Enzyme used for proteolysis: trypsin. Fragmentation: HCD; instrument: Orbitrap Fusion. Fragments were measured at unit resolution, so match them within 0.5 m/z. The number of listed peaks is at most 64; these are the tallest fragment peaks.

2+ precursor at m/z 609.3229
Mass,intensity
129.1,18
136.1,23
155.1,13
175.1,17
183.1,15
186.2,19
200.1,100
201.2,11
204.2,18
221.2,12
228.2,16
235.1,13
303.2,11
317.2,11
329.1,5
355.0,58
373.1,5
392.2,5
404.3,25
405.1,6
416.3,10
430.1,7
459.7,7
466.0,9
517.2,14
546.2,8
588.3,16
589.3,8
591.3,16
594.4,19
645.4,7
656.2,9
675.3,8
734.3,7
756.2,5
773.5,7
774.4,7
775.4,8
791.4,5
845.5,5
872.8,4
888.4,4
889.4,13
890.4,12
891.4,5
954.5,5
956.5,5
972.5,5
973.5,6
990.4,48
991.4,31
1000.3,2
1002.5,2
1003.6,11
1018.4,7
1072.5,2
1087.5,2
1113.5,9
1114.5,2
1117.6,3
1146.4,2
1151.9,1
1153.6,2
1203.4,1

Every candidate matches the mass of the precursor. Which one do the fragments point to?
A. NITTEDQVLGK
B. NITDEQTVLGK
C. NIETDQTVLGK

Chosen: B (NITDEQTVLGK). Matched b and y ions stand at 8 for A, 10 for B and 7 for C.

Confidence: very high
Peak labels:
y1-H2O	129.1
y2-H2O	186.2
a2	200.1
y2	204.2
b2	228.2
y3	317.2
b3	329.1
y4	416.3
y5	517.2
y6	645.4
y7	774.4
y8	889.4
y9-H2O	972.5
y9-NH3	973.5
y9	990.4
y9 iso1	991.4